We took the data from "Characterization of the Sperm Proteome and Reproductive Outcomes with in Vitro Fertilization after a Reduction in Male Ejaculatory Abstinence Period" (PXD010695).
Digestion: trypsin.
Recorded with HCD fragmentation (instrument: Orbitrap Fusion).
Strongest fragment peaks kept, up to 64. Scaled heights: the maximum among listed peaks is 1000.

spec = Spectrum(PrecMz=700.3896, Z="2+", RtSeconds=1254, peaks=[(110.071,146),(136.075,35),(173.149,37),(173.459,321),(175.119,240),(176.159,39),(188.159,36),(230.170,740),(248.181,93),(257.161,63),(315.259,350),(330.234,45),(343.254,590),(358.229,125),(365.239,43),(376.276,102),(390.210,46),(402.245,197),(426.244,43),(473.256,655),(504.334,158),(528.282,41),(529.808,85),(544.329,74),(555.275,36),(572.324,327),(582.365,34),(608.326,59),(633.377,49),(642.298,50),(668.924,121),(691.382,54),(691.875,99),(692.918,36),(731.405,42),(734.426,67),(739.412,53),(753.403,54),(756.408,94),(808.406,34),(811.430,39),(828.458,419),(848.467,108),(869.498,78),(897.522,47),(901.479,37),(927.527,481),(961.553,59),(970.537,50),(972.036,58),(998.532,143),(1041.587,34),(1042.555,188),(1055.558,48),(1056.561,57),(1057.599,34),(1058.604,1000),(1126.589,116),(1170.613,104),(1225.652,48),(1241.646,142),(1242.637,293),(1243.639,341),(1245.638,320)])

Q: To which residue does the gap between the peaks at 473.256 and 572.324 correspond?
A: The residue mass of valine (V) is 99.068, which matches the gap of 99.068.

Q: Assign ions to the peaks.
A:
y1	175.119
y4	402.245
y7	731.405
y8	828.458
y9	927.527
y10	1042.555
b1	358.229
b2	473.256
b3	572.324
b5	756.408
b6	869.498
b7	998.532
b8	1055.558
b9	1126.589
b10	1225.652
y2-17	257.161
y8-17	811.430
a1	330.234
a3	544.329
a7	970.537
prec-18^2+	691.382
prec-17^2+	691.875
int PSLEGA	555.275
whole tag	230.170
b8 isotope	1056.561

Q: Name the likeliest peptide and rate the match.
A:
1) (+229.16)-QDVPSLEGAVR: very high, 99%

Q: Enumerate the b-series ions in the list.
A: b1, b2, b3, b5, b6, b7, b8, b9 and b10.

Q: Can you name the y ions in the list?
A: y1, y4, y7, y8, y9 and y10.

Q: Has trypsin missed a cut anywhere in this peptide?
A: Missed cleavages: none.